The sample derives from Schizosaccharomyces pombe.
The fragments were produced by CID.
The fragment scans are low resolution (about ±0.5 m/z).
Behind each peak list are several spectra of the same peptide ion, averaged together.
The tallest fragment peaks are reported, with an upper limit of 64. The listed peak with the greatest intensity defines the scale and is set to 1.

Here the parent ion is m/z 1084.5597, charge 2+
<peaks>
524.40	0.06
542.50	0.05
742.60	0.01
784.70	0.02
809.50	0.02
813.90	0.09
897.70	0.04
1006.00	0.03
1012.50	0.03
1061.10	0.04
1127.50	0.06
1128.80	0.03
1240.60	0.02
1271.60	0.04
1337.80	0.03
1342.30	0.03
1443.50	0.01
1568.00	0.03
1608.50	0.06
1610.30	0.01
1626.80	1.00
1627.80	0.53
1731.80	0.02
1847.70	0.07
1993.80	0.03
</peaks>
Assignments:
y_7 897.70
y_8 1012.50
y_9 1127.50
y_10 1240.60
y_14 1626.80
y_14++ 813.90
b_5 542.50
b_12 1271.60
b_16 1731.80
b_18 1993.80
b_5-H2O 524.40
b_8-H2O 809.50
a_11 1128.80
y_14 isotope 1627.80
Match: IESLVPSTTLDDLSLFDFR
ID confidence: 0.90
Modifications: none; Molecular formula: C98H154N22O33; Calculated monoisotopic mass: 2167.1049 Da; Backbone bonds with an ion: 7 of 18; From protein: eIF-2-alpha kinase GCN2 (gcn2, Q9HGN1); Protein positions: 1165-1183; Protein's organism: Schizosaccharomyces pombe; Residues the ladder does not order: I1-V5, P6-T9, L13-F16, D17-F18